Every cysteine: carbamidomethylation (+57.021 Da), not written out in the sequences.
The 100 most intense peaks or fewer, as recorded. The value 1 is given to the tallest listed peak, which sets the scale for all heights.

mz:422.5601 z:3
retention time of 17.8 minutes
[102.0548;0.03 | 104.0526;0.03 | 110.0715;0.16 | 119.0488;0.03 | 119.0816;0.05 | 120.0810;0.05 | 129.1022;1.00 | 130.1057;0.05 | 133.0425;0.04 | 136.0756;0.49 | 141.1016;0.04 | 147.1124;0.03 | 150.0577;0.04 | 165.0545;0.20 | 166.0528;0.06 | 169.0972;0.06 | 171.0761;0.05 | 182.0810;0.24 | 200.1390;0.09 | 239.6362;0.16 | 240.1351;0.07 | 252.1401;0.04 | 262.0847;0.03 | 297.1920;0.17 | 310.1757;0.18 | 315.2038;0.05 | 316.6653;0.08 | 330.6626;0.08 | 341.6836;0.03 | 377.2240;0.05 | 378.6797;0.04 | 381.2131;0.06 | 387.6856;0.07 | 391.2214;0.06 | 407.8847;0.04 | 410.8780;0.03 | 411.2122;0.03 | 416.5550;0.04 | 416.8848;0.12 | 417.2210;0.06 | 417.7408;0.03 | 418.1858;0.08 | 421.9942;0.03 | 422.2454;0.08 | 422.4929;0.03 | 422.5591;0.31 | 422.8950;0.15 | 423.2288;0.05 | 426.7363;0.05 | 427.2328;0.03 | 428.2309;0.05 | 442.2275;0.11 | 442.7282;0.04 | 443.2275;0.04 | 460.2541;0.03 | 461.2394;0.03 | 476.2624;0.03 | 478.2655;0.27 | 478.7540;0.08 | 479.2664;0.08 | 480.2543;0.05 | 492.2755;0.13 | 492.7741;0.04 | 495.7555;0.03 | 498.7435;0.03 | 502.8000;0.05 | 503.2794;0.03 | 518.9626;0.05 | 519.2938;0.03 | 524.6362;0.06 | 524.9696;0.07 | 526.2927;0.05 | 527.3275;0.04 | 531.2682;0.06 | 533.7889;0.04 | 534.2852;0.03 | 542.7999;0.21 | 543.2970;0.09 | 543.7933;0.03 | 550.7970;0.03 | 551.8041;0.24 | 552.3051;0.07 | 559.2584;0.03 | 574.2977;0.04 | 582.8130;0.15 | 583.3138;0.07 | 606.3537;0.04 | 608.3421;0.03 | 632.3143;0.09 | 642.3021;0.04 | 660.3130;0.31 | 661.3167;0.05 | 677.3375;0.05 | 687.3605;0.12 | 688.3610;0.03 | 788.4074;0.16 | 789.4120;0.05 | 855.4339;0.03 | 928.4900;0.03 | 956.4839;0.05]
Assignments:
182.0810	y1
310.1757	y2
381.2131	y3
478.2655	y4
239.6362	y4^2
502.8000	y8^2
582.8130	y9^2
262.0847	b2
418.1858	b3
531.2682	b4
660.3130	b5
330.6626	b5^2
788.4074	b6
478.7540	b8^2
542.7999	b9^2
460.2541	y4-18
461.2394	y4-17
574.2977	y9-17^2
642.3021	b5-18
533.7889	b9-18^2
632.3143	a5
416.5550	precursor-18^3
416.8848	precursor-17^3
422.5591	precursor^3
141.1016	int PA-28
169.0972	int PA
200.1390	int AK
297.1920	int KPA
527.3275	int RLEK
102.0548	immonium E
133.0425	immonium C(cam)
136.0756	immonium Y
240.1351	y4^2 iso1
417.2210	precursor-17^3 iso1
422.8950	precursor^3 iso1
423.2288	precursor^3 iso2
479.2664	y4 iso1
543.2970	b9^2 iso1
543.7933	b9^2 iso2
583.3138	y9^2 iso1
661.3167	b5 iso1
789.4120	b6 iso1
Suggested sequence: TCRLEKPAKY
Estimated confidence: high
Alternative assignments: none
Mods: only the fixed ones | Precursor mass error: -1.0 ppm | Bond coverage: 9 of 9 | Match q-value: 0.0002 | Protein's organism: Homo sapiens | Stretches of unproven order: none

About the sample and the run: The sample analysed here came from Homo sapiens. Recorded for this sample: material: prefrontal cortex, sarkosyl-insoluble filament extract; clinical group: FTLD-TDP type C; extract: sarkosyl-insoluble, chymotrypsin digest; fraction: 3. Proteolysis was carried out with chymotrypsin. Precursors were fragmented using HCD; instrument: Q Exactive Plus.